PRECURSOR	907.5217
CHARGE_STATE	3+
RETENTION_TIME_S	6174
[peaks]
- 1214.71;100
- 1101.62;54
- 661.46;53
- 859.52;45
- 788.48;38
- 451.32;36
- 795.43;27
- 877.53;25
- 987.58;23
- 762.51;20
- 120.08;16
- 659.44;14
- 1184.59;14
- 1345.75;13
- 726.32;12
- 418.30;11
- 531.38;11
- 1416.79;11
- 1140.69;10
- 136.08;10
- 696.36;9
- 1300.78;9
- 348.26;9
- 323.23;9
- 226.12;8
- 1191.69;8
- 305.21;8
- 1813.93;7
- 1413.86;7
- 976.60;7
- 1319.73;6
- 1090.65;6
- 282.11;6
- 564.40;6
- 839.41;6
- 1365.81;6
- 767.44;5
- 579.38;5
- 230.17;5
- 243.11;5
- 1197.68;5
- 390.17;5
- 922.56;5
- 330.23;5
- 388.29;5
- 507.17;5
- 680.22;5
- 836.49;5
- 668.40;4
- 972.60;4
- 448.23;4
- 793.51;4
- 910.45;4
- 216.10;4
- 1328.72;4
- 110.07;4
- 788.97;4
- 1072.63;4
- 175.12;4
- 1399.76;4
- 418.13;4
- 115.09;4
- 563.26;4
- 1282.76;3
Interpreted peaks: {"y1 +K[TMTpro]": 451.32, "y2 +L": 564.40, "y3 +P": 661.46, "y4 +T": 762.51, "y5 +D": 877.53, "y6 +V": 976.60, "y7 +N": 1090.65, "y8 +T": 1191.69, "b1 +[TMTpro]-I": 418.30, "b2 +L": 531.38, "b3 +Q": 659.44, "b4 +E": 788.48, "b5 +A": 859.52, "b6 +Q": 987.58, "b7 +N": 1101.62, "b8 +L": 1214.71, "b9 +M": 1345.75, "b10 +A": 1416.79, "y7-H2O": 1072.63, "b8-NH3": 1197.68, "b9-NH3": 1328.72, "b10-NH3": 1399.76, "int TN": 216.10, "int QN": 243.11, "cleaved tag": 305.21}
Top hit: [TMTpro]-ILQEAQNLMALTNVDTPLK[TMTpro] (almost certain, 99%)
Formula: C108[13C]14H208N26[15N]4O36S
Monoisotopic mass: 2719.5439 Da
Share of listed intensity explained: 66%
Bond coverage: 18 of 18
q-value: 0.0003
Protein: Cell division cycle 5-like protein (Cdc5l, O08837)
Position in protein: 362-380
Protein's organism: Rattus norvegicus
Precursor neutral mass: 2719.543 Da
Order taken from the database: none

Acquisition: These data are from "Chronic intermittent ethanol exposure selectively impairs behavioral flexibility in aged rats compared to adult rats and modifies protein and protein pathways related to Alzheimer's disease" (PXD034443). Source organism: Rattus norvegicus. Peptides were generated by digestion with trypsin. Spectra were acquired on Q Exactive HF.